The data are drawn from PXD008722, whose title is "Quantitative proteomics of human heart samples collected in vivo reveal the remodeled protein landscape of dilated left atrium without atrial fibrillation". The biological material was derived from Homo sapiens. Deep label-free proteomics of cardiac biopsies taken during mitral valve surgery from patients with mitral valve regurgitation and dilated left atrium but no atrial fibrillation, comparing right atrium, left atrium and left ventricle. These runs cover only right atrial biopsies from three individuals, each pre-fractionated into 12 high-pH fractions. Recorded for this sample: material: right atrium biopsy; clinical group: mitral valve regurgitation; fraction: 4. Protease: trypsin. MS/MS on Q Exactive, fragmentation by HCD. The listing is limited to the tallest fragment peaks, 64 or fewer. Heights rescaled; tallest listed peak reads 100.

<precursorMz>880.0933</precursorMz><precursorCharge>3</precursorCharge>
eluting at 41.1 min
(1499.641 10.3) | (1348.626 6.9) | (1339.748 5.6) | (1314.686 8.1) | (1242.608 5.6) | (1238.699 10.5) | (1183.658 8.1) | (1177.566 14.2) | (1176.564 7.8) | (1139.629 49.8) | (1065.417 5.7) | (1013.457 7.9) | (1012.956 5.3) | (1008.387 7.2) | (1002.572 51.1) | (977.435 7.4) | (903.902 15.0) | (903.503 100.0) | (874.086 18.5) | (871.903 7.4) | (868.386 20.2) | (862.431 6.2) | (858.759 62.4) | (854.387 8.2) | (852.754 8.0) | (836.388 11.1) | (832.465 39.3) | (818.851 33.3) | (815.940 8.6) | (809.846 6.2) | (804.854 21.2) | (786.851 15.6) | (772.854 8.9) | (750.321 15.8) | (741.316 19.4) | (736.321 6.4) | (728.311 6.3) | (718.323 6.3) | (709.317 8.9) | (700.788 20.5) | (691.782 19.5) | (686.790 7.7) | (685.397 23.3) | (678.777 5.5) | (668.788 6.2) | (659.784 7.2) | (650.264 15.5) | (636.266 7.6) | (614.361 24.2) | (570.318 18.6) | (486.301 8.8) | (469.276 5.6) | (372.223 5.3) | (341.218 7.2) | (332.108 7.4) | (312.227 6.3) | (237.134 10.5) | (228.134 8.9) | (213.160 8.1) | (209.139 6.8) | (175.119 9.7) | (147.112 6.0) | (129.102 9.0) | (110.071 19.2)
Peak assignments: 175.12 y1 +R, 486.30 y4 +PIT, 614.36 y6 +GA, 685.40 y7 +A, 832.47 y8 +F, 903.50 y9 +A, 1002.57 y10 +V, 1139.63 y11 +H, 570.32 y11^2+, 1238.70 y12 +V, 1339.75 y13 +T, 815.94 y16^2+ +GPH, 1008.39 b8, 1065.42 b9 +G, 650.26 b11^2+ +PH, 700.79 b12^2+ +T, 1499.64 b13 +V, 750.32 b13^2+, 818.85 b14^2+ +H, 868.39 b15^2+ +V, 903.90 b16^2+ +A, 977.44 b17^2+ +F, 1012.96 b18^2+ +A, 372.22 y3-NH3, 469.28 y4-NH3, 691.78 b12-H2O^2+, 741.32 b13-H2O^2+, 809.85 b14-H2O^2+, 858.76 p-CH4SO^3+, 874.09 p-H2O^3+, 209.14 int VH-CO, 237.13 int VH, 110.07 immonium H, 1013.46 b18^2+ 13C
Peptide: C[Pyro-carbamidomethyl]TYRPAM[Oxidation]EGPHTVHVAFAGAPITR, 65%; else something else, 35%